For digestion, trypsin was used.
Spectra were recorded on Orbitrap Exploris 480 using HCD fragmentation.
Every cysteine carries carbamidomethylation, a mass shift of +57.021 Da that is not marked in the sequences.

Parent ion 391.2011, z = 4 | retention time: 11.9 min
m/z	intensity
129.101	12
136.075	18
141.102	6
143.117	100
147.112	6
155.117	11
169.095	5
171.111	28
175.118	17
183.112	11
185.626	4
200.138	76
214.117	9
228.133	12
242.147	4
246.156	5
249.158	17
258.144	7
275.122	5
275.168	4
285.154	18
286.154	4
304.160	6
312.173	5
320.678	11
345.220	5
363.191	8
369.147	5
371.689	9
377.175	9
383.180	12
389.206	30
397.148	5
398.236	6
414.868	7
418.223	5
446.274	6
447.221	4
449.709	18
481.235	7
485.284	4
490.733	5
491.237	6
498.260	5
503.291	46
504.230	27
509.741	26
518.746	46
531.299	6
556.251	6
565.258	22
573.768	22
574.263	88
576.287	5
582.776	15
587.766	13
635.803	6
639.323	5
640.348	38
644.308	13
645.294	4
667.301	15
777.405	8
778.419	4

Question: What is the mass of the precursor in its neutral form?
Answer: In daltons, 1560.775, from (m/z − 1.00728) × 4.

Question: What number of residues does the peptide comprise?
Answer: Number of residues: 15.

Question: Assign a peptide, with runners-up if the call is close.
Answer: AVNIQGSDHHGTVAR, 99%

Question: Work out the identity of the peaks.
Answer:
- 143.12: a2
- 574.26: y11-NH3++
- 200.14: internal NI-CO
- 518.75: y10++
- 503.29: y5
- 640.35: y6
- 389.21: y7++
- 171.11: b2
- 509.74: y10-H2O++
- 573.77: y11-H2O++
- 285.15: b3
- 175.12: y1
- 582.78: y11++
- 228.13: internal NI
- 320.68: y6++
- 214.12: y6+++
- 777.41: y7
- 481.24: y9-H2O++
- 258.14: internal GTV
- 446.27: y4
- 398.24: b4
- 246.16: y2
- 345.22: y3
- 275.12: internal HH
- 639.32: y12++
- 242.15: internal IQ
- 485.28: y5-H2O

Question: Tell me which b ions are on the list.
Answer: b2, b3 and b4.

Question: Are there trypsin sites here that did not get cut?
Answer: None present.

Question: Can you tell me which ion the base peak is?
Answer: The ion a2 gives the peak at m/z 143.117; it corresponds to the first 2 residues (AV), charge 1+, minus CO.